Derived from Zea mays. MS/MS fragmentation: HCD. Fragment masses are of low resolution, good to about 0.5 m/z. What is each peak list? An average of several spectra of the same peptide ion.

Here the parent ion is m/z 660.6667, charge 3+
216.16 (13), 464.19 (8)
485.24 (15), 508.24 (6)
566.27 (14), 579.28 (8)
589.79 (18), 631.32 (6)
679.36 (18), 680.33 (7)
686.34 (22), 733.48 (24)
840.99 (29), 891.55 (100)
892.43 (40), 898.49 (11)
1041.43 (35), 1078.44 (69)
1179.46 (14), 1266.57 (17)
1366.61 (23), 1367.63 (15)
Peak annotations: y4 = 566.27, y5 = 679.36, y8 = 1041.43, y9++ = 589.79, y11 = 1366.61, y12++ = 733.48, y14++ = 840.99, y15++ = 891.55, y5 M+1 = 680.33, y11 M+1 = 1367.63
Putative peptide: VVTTNVTSHTC[Carbamidomethyl]TIDIYR
Reliability: 99%
Lower-ranked matches: none in contention
Modified residues: carbamidomethylation on C11 | Theoretical neutral mass: 1978.9782 Da | Cleavages seen: 8 of 16 | Order taken from the database: T4-N5, T7-S8, T10-T12, D14-R17